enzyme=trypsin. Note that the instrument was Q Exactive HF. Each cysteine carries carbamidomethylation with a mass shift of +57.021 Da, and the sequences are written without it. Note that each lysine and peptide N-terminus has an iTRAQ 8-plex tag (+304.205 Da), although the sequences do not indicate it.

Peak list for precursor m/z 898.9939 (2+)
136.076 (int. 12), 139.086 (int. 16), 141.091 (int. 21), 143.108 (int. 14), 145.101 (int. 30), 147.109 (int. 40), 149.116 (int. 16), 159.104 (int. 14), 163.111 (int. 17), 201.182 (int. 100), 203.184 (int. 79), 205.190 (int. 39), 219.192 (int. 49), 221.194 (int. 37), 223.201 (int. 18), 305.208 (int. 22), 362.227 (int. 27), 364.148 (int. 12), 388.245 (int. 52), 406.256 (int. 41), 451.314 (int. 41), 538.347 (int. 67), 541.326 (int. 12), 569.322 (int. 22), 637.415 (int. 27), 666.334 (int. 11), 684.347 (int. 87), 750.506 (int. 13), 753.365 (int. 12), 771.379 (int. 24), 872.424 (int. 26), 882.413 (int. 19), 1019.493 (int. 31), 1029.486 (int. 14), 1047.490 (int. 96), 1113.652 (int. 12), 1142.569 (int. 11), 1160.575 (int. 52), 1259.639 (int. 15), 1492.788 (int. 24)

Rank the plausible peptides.
TYDSEFLVSK (99%)

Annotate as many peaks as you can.
451.314 (y1), 538.347 (y2), 637.415 (y3), 750.506 (y4), 406.256 (b1), 569.322 (b2), 684.347 (b3), 771.379 (b4), 1047.490 (b6), 1160.575 (b7), 1259.639 (b8), 666.334 (b3-H2O), 753.365 (b4-H2O), 882.413 (b5-H2O), 1029.486 (b6-H2O), 1142.569 (b7-H2O), 541.326 (a2), 1019.493 (a6), 364.148 (SEF internal), 136.076 (Imm-Y)

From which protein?
Serpin domain-containing protein (A0A8C2R6N4), residues 291 to 300 (not unique: other genes encoding it, 3).

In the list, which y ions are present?
y1, y2, y3 and y4.

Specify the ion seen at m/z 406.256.
m/z 406.256 is assigned as b1, that is, the first residue (T), charge 1+.

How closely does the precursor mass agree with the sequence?
The theoretical m/z is 898.9981, which gives an error of -4.7 ppm.